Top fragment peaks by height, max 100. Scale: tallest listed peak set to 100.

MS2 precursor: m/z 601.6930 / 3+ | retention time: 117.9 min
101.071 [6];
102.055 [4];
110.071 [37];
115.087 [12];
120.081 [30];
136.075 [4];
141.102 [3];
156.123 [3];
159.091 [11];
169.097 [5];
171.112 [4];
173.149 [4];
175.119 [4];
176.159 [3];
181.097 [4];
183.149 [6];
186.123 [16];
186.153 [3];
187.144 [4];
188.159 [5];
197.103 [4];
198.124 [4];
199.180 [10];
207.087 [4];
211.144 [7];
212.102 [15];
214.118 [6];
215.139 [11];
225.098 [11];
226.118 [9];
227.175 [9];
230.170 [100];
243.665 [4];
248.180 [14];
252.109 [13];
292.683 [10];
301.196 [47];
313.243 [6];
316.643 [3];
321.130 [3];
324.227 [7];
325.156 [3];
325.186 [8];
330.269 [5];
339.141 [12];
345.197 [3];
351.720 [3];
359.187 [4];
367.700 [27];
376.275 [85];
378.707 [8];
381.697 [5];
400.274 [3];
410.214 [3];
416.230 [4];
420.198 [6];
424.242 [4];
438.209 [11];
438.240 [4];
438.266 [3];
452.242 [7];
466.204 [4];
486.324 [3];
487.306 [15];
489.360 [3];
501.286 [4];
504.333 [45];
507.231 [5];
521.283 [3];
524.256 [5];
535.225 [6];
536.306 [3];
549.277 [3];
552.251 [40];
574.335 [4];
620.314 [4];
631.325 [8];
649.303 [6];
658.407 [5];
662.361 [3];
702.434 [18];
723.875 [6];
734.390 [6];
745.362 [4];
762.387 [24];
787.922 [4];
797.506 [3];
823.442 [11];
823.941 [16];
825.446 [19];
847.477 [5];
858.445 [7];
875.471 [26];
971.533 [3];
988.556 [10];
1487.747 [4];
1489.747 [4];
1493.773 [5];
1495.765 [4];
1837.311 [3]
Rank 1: NVSHNPLLLLTPQK(tmt) (almost certain)
Elemental formula: C79[13C]4H140N21[15N]O22; Calculated mass: 1802.0617 Da; Precursor mass error: -2.5 ppm; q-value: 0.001; Organism: Mus musculus; Residues the ladder does not order: N1-V2, S3-H4
Assignments:
230.17 whole tag
376.28 y1
301.20 y3(2+)
504.33 y2
552.25 b5
110.07 Imm-H
875.47 b8
762.39 b7
702.43 y4
186.12 a2
487.31 y2-17
212.10 internal-NP
252.11 internal-HN
339.14 internal-SHN
215.14 internal-LT
225.10 internal-SH
438.21 b4
292.68 y3-17(2+)
199.18 internal-LL-28
988.56 b9
226.12 internal-PQ
227.18 internal-LL
325.19 internal-NPL
211.14 internal-PL
324.23 internal-PLL
858.45 b8-17
649.30 b6
734.39 a7
535.23 b5-17
214.12 b2
420.20 b4-18
183.15 internal-PL-28
101.07 Imm-Q
381.70 b7(2+)
524.26 a5
847.48 a8
745.36 b7-17
187.14 internal-LT-28
207.09 internal-SH-18
198.12 internal-PQ-28
197.10 internal-SH-28
438.24 b8(2+)
410.21 a4
325.16 b6(2+)
971.53 b9-17
316.64 b6-17(2+)
797.51 y5-18
486.32 y2-18
321.13 internal-SHN-18
351.72 y4(2+)

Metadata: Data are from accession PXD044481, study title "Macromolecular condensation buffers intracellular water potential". The material is from Mus musculus. Proteins were subjected to digestion with trypsin. Tandem mass spectra were obtained on Q Exactive by means of HCD fragmentation.